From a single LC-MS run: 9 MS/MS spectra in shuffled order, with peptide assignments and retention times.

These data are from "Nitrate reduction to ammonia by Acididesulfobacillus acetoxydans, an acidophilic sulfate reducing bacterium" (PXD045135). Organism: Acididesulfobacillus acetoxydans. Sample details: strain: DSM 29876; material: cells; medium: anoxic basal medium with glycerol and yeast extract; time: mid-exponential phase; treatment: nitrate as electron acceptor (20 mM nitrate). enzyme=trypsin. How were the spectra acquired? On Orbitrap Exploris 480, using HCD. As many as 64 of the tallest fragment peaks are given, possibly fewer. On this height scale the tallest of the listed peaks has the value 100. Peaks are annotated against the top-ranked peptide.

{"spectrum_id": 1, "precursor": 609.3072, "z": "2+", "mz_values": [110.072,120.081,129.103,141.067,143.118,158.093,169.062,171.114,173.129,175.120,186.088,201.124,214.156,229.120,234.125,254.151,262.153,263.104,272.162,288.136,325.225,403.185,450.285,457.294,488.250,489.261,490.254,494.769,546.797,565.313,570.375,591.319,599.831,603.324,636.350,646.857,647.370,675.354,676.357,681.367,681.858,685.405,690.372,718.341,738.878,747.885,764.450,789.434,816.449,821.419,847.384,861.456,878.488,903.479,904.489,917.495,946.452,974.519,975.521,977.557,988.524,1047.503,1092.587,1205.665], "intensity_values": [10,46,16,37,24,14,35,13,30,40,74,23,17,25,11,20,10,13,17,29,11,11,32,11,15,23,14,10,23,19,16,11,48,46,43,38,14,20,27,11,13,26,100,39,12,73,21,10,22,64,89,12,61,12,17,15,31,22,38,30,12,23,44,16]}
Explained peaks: 175.120: y1 | 718.341: y6 | 847.384: y7 | 946.452: y8 | 1047.503: y9 | 171.114: b2 | 272.162: b3 | 158.093: y1-17 | 254.151: b3-18 | 143.118: a2
Top candidate: GLTVEDGELER (99%)
Eluted at 18.5 min

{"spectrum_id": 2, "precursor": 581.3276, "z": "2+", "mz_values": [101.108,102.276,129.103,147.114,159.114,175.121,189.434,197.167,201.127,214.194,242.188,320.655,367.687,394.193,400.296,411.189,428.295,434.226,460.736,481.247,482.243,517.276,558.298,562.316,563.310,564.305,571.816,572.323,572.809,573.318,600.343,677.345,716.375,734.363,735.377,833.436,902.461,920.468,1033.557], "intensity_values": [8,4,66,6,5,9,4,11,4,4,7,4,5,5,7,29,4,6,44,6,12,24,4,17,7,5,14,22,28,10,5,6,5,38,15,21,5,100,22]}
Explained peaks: 175.121: y1 | 434.226: y4 | 562.316: y5 | 677.345: y6 | 734.363: y7 | 367.687: y7^2 | 833.436: y8 | 920.468: y9 | 460.736: y9^2 | 1033.557: y10 | 517.276: y10^2 | 242.188: b2 | 428.295: b4 | 600.343: b6 | 902.461: y9-18 | 101.108: a1 | 214.194: a2 | 400.296: a4 | 572.323: parent-18^2 | 572.809: parent-17^2
Top candidate: KISVGDKMAGR (99%)
Eluted at 7.4 min

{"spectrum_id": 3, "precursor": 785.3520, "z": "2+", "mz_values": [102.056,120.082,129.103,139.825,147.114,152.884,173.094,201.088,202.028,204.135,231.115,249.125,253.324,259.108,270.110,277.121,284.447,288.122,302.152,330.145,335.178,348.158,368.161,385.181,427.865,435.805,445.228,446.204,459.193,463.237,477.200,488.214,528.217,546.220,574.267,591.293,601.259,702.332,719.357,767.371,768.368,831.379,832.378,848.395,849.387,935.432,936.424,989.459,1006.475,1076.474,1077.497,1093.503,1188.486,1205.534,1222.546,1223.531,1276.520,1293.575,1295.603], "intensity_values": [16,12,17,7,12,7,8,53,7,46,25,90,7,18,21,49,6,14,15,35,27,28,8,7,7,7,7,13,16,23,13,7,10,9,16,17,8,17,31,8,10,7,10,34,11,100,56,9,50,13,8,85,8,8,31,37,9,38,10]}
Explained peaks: 147.114: y1 | 204.135: y2 | 335.178: y3 | 463.237: y4 | 591.293: y5 | 719.357: y6 | 848.395: y7 | 935.432: y8 | 1006.475: y9 | 1093.503: y10 | 1222.546: y11 | 1293.575: y12 | 277.121: b2 | 348.158: b3 | 477.200: b4 | 129.103: y1-18 | 445.228: y4-18 | 574.267: y5-17 | 702.332: y6-17 | 831.379: y7-17 | 1076.474: y10-17 | 259.108: b2-18 | 330.145: b3-18 | 459.193: b4-18 | 546.220: b5-18 | 102.056: a1 | 249.125: a2 | 173.094: internal AE-28 | 201.088: internal AE | 270.110: internal AES-18 | 288.122: internal AES | 120.082: F immonium
Top candidate: EFAESASEQQQMGK (99%)
Eluted at 11.8 min

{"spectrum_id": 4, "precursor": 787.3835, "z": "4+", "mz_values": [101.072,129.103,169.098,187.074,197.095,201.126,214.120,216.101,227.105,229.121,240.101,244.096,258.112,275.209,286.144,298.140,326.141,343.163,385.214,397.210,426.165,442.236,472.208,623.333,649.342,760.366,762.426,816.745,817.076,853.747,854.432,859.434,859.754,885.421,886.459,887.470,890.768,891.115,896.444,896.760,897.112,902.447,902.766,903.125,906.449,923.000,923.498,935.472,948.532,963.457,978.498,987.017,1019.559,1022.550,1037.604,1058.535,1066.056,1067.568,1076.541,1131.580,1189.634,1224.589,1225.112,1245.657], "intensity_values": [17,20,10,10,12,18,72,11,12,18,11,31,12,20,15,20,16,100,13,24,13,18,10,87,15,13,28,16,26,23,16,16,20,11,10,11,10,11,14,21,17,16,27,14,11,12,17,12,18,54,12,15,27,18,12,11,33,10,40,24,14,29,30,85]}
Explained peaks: 275.209: y2 | 649.342: y5 | 762.426: y6 | 948.532: y8 | 1019.559: y9 | 1245.657: y11 | 623.333: y11^2 | 887.470: y16^2 | 923.000: y17^2 | 987.017: y18^2 | 1022.550: y19^2 | 1066.056: y20^2 | 1131.580: y21^2 | 1224.589: y23^2 | 816.745: y23^3 | 859.434: y24^3 | 902.447: y25^3 | 935.472: y26^3 | 214.120: b2 | 343.163: b3 | 442.236: b4 | 885.421: b8 | 129.103: y1-18 | 978.498: y18-17^2 | 197.095: b2-17 | 326.141: b3-17 | 187.074: internal GE | 201.126: internal EV-28 | 216.101: internal SQ | 227.105: internal PE | 229.121: internal EV | 240.101: internal EQ-18 | 244.096: internal NE | 258.112: internal EQ | 298.140: internal PEA | 472.208: internal NEVE | 101.072: Q immonium | 817.076: y23^3+i | 923.498: y17^2+i
Top candidate: VNEVEQGEMSAQAKANSQPEASVLQMDKK (99%)
Eluted at 21.1 min

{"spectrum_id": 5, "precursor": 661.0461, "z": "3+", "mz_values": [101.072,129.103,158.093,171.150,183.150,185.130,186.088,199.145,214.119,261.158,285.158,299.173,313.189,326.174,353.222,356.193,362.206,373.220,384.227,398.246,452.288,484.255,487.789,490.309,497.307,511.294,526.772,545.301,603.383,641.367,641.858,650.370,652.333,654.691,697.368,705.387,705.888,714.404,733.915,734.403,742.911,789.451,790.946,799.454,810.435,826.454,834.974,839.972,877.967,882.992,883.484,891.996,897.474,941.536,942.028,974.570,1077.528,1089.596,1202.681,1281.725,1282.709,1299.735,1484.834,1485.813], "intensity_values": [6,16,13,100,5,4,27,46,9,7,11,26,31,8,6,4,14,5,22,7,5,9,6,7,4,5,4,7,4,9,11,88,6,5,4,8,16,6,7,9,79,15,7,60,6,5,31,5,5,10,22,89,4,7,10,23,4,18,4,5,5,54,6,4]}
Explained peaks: 261.158: y2 | 362.206: y3 | 603.383: y5 | 789.451: y7 | 974.570: y9 | 487.789: y9^2 | 1089.596: y10 | 545.301: y10^2 | 1202.681: y11 | 1299.735: y12 | 650.370: y12^2 | 714.404: y13^2 | 742.911: y14^2 | 799.454: y15^2 | 834.974: y16^2 | 891.996: y17^2 | 941.536: y18^2 | 199.145: b2 | 313.189: b3 | 384.227: b4 | 497.307: b5 | 129.103: y1-18 | 1281.725: y12-18 | 1282.709: y12-17 | 641.367: y12-18^2 | 641.858: y12-17^2 | 705.888: y13-17^2 | 734.403: y14-17^2 | 790.946: y15-17^2 | 826.454: y16-17^2 | 882.992: y17-18^2 | 883.484: y17-17^2 | 171.150: a2 | 158.093: internal NA-28 | 185.130: internal AL | 186.088: internal NA | 214.119: internal VN | 285.158: internal VNA | 299.173: internal NAL | 326.174: internal PID | 356.193: internal NALG | 511.294: internal PIDGK | 101.072: Q immonium
Top candidate: VVNALGQPIDGKGEIKTNK (99%)
Eluted at 13.0 min

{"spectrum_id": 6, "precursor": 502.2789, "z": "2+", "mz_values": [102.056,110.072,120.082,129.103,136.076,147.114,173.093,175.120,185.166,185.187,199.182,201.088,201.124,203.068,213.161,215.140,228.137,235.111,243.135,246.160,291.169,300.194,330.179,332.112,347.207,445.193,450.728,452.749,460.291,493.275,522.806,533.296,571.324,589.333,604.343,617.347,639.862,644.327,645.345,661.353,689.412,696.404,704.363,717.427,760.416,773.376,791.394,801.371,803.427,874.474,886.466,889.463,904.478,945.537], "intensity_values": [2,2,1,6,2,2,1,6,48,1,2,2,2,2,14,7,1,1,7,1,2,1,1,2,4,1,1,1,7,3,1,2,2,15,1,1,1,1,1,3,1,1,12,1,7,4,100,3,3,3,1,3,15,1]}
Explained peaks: 175.120: y1 | 246.160: y2 | 347.207: y3 | 460.291: y4 | 589.333: y5 | 704.363: y6 | 791.394: y7 | 904.478: y8 | 213.161: b2 | 300.194: b3 | 330.179: y3-17 | 571.324: y5-18 | 773.376: y7-18 | 886.466: y8-18 | 185.166: a2 | 493.275: parent-18^2 | 173.093: internal TA | 201.124: internal LS | 203.068: internal SD | 215.140: internal LT | 243.135: internal EL | 332.112: internal SDE | 445.193: internal LSDE | 102.056: E immonium
Top candidate: VLSDELTAR (99%)
Eluted at 15.7 min

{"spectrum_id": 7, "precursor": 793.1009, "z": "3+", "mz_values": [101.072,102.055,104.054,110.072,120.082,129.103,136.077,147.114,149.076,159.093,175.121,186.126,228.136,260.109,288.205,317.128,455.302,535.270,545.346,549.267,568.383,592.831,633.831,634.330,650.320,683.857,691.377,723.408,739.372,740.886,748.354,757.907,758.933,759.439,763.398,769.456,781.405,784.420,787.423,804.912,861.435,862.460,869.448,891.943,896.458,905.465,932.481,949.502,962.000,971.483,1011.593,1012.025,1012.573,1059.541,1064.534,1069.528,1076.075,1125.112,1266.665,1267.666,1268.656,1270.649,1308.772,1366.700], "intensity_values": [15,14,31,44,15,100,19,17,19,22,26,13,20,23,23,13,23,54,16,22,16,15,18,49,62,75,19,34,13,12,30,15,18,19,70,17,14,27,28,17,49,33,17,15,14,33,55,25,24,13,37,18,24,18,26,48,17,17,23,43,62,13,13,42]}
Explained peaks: 175.121: y1 | 288.205: y2 | 748.354: y6 | 861.435: y7 | 932.481: y8 | 1069.528: y9 | 535.270: y9^2 | 1366.700: y12 | 683.857: y12^2 | 804.912: y14^2 | 905.465: y16^2 | 962.000: y17^2 | 1125.112: y20^2 | 455.302: b4 | 568.383: b5 | 769.456: b7 | 1011.593: b9 | 1308.772: b12 | 723.408: b13^2 | 758.933: b14^2 | 739.372: y13-18^2 | 896.458: y16-18^2 | 787.423: parent-17^3 | 228.136: internal VQ | 101.072: Q immonium | 102.055: E immonium | 110.072: H immonium | 759.439: b14^2+i
Top candidate: KVQVINSLEPSIHALSDEELR (99%)
Eluted at 28.2 min

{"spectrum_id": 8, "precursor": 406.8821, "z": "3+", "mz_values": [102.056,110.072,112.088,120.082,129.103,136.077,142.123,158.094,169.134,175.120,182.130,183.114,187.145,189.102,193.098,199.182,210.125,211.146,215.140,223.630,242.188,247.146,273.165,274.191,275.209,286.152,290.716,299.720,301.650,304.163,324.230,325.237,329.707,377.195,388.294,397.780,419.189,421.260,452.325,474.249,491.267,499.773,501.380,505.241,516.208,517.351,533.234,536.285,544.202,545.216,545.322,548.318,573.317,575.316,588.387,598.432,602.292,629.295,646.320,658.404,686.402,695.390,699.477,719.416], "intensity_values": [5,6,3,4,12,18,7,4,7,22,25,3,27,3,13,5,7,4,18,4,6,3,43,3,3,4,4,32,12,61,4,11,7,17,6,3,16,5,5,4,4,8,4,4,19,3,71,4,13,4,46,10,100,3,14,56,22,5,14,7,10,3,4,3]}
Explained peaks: 175.120: y1 | 304.163: y2 | 419.189: y3 | 533.234: y4 | 646.320: y5 | 499.773: y8^2 | 377.195: b3 | 189.102: b3^2 | 474.249: b4 | 573.317: b5 | 686.402: b6 | 158.094: y1-17 | 286.152: y2-18 | 516.208: y4-17 | 629.295: y5-17 | 491.267: y8-17^2 | 193.098: a2 | 545.322: a5 | 658.404: a6 | 102.056: E immonium | 112.088: R-17 immonium | 136.077: Y immonium
Top candidate: GYRPVINDER (99%)
Eluted at 9.9 min

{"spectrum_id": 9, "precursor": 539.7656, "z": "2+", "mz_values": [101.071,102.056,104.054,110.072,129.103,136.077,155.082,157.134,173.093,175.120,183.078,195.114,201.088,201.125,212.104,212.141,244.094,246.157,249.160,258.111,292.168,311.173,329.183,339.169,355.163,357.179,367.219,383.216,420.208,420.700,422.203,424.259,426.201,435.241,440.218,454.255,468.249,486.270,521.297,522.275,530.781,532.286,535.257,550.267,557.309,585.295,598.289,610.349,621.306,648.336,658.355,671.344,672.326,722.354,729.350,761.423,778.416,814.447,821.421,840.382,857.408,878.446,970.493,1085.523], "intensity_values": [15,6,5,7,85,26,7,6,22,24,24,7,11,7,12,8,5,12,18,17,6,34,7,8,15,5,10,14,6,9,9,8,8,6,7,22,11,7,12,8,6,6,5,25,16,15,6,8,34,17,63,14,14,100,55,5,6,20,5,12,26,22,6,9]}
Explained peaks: 175.120: y1 | 435.241: y3 | 550.267: y4 | 621.306: y5 | 722.354: y6 | 821.421: y7 | 878.446: y8 | 201.088: b2 | 258.111: b3 | 357.179: b4 | 486.270: y4-64 | 557.309: y5-64 | 658.355: y6-64 | 814.447: y8-64 | 183.078: b2-18 | 339.169: b4-18 | 440.218: b5-18 | 102.056: a1 | 173.093: a2 | 329.183: a4 | 104.054: M immonium
Top candidate: EAGVTADM[+15.9949]IR (99%)
Probable co-eluting peptide: LYKQDIQGSMAHAR, 3+, precursor 539.95. Ions: 246.157: y2 | 383.216: y3 | 454.255: y4 | 585.295: y5 | 648.336: b5 | 672.326: y6 | 729.350: y7 | 761.423: b6 | 857.408: y8 | 970.493: y9 | 1085.523: y10
Eluted at 10.4 min